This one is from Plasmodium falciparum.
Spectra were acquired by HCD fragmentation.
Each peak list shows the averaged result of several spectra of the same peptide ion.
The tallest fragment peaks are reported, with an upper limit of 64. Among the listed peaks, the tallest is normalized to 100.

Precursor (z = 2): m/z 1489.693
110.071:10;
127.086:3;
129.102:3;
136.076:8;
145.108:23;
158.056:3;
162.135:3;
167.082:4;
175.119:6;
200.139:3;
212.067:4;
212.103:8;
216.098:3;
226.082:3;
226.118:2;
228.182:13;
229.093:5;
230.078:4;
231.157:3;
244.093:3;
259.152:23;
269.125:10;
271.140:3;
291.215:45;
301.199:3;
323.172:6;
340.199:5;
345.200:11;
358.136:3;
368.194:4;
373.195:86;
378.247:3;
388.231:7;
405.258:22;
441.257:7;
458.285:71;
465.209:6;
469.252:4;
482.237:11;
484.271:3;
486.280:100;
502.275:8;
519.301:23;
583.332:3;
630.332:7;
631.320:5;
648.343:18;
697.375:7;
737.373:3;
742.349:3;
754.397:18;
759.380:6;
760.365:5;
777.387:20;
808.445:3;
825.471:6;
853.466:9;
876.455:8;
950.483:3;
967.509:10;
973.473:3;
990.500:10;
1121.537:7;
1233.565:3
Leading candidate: [+144.1021]-NNLPNGVNPSEGYNNEMNVEENNK[+144.1021], confident, 99%
Mods: an iTRAQ 4-plex tag on the N-terminus and an iTRAQ 4-plex tag on K24
Matched intensity: 87%
Fragment annotation: 486.280 is b3, 373.195 is b2, 458.285 is a3, 291.215 is y1, 259.152 is b1, 519.301 is y3, 145.108 is cleaved tag, 405.258 is y2, 777.387 is y5, 648.343 is y4, 754.397 is b6, 345.200 is a2, 482.237 is int. PNGVN, 269.125 is int. PNG, 967.509 is b8, 990.500 is y7, 853.466 is b7, 502.275 is y3-NH3, 212.103 is int. PN, 876.455 is y6, 136.076 is imm Y, 388.231 is y2-NH3, 1121.537 is y8, 630.332 is y4-H2O, 697.375 is b5, 759.380 is y5-H2O, 825.471 is a7, 229.093 is int. NN, 760.365 is y5-NH3, 631.320 is y4-NH3, 469.252 is b3-NH3, 368.194 is int. PNGV, 950.483 is b8-NH3, 583.332 is b4, 231.157 is a1, 271.140 is int. NGV, 244.093 is int. NE, 973.473 is y7-NH3, 737.373 is b6-NH3, 358.136 is int. NNE, 1233.565 is y9-NH3, 226.082 is int. NE-H2O, 216.098 is int. NE-CO